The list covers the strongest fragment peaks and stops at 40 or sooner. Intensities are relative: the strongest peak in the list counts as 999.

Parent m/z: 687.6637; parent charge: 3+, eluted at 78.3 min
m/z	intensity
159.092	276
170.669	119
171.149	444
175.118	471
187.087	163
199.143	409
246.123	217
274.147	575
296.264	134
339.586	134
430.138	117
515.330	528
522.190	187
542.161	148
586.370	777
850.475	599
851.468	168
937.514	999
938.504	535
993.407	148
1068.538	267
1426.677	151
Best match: VVSWYDNEMSYTAQLVR
Assignment confidence: confident
Mods: none
Calculated mass: 2059.9673 Da
Explained intensity: 65%
Bond coverage: 8 of 16
Protein match: Glyceraldehyde-3-phosphate dehydrogenase (gap, A0A0H2ZNS0)
Protein positions: 309-325
Observed mass: 2059.969 Da
Residues the ladder does not order: S3-Y5, D6-E8, Y11-T12, Q14-V16
Ions assigned: 159.09 is immonium W, 171.15 is a(2)+, 175.12 is y(1)+, 199.14 is b(2)+, 515.33 is y(4)+, 586.37 is y(5)+, 850.48 is y(7)+, 937.51 is y(8)+, 1068.54 is y(9)+, 1426.68 is y(12)+

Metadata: Species listed for the study: Streptococcus pneumoniae TIGR4 and Streptococcus pneumoniae D39. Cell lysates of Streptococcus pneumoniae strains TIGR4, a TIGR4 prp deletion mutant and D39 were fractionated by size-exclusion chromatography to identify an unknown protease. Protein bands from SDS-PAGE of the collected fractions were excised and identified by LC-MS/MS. The digest was prepared with trypsin. Source instrument: Q Exactive HF.